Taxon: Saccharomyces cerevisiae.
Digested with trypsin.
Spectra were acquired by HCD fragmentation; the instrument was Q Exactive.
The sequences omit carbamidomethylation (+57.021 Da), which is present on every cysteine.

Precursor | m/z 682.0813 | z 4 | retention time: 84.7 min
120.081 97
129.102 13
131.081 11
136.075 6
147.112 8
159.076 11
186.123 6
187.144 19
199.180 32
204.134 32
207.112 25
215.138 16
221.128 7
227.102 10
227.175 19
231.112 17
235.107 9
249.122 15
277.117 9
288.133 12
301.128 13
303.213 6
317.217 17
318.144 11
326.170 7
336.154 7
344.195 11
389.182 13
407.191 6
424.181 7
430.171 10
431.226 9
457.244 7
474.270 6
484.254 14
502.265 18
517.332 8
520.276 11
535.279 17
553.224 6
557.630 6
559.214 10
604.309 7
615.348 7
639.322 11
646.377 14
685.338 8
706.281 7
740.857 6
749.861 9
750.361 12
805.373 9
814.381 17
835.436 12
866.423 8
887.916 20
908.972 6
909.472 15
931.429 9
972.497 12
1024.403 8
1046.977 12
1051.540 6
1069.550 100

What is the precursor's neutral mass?
First m/z − 1.00728, then × 4: 2724.296 Da.

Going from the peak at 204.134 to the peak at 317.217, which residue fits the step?
Measured gap 113.083 versus residue mass 113.084: a match to leucine or isoleucine (L/I).

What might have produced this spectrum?
ASFTLIGSSSFEEYHPPNDESLLGK
P(correct): 99%

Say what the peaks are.
y10 (1069.55), immonium F (120.08), y2 (204.13), int LI-CO (199.18), int SF-CO (207.11), y15++ (887.92), int LI (227.18), int TL-CO (187.14), b5-H2O (502.27), y10++ (535.28), y14++ (814.38), y3 (317.22), int FT-H2O (231.11), int TL (215.14), int FT (249.12), y6 (646.38), int YH (301.13), b4-H2O (389.18), y1-H2O (129.10), y13++ isotope (750.36), b3-H2O (288.13), y19++ (1046.98), y9 (972.50), b2 (159.08), a2 (131.08), int SFT-H2O (318.14), b5 (520.28), int EEYH (559.21), int EYH (430.17), y14-H2O++ (805.37), y13++ (749.86), int FE (277.12), int SF (235.11), y16++ (931.43), y12++ (685.34), y5 (517.33), y1 (147.11), int FT-CO (221.13), b6-H2O (615.35), int PPND (424.18), int SFT (336.15), immonium Y (136.08), y13-H2O++ (740.86), b4 (407.19), y2-H2O (186.12), int PPNDE (553.22), y10-H2O (1051.54)